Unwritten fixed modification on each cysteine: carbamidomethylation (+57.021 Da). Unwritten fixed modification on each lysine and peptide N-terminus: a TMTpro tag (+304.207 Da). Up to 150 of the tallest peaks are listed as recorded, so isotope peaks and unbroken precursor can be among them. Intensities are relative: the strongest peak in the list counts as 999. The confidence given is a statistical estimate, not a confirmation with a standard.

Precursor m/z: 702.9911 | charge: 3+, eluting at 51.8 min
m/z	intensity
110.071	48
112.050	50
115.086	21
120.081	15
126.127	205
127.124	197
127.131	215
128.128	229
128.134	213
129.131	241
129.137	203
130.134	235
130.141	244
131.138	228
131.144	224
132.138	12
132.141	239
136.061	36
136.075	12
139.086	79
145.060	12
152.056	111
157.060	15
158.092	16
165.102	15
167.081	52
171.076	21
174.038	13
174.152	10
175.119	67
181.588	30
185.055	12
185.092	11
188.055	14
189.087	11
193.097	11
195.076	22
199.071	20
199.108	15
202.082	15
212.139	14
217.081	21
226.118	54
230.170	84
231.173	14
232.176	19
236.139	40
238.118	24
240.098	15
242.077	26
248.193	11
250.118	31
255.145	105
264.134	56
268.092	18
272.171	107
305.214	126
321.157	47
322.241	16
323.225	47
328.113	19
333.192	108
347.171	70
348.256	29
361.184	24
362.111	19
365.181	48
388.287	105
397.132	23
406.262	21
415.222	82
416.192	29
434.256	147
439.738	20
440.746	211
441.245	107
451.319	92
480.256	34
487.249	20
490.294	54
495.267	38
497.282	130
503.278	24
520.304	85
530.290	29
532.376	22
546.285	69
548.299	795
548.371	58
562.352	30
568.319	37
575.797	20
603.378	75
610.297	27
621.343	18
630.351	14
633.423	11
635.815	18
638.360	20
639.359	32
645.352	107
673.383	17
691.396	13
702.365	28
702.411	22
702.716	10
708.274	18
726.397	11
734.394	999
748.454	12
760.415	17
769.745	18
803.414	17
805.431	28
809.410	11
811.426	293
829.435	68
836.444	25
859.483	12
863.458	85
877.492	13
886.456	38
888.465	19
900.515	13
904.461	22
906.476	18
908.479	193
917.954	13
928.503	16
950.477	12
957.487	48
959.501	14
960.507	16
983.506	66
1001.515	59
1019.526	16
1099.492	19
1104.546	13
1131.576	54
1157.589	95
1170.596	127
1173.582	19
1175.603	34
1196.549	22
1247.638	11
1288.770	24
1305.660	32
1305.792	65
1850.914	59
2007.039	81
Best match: ENPPSPPT[Phospho]S[Phospho]PAAPQPR
Certainty: 55%
Also possible: ENPPS[Phospho]PPTS[Phospho]PAAPQPR (confidence 45%)
Protein match: Swi5-dependent recombination DNA repair protein 1 homolog (Sfr1, Q8BP27) | Taxon: Mus musculus | Precursor neutral mass: 2105.951 Da
Marked peaks for the leading candidate:
mz,ion
126.127,reporter
127.124,reporter
127.131,reporter
128.128,reporter
128.134,reporter
129.131,reporter
129.137,reporter
130.134,reporter
130.141,reporter
131.138,reporter
131.144,reporter
132.138,reporter
132.141,reporter
158.092,y1-NH3
175.119,y1
255.145,y2-NH3
272.171,y2
305.214,intact tag
406.262,a1
434.256,b1
480.256,y4-NH3
497.282,y4
520.304,a2
530.290,b2-H2O
548.299,b2
568.319,y5
639.359,y6
645.352,b3
805.431,y8-H3PO4
811.426,b5-H2O
829.435,b5
908.479,b6-H2O

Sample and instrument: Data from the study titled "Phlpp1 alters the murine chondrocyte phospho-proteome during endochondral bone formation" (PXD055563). Sampled organism(s): Mus musculus. Recorded for this sample: material: chondrocytes; extract: phosphopeptide enriched (Fe-NTA); fraction: 02. Enzyme: trypsin. Mass spectrometer used: Orbitrap Fusion Lumos.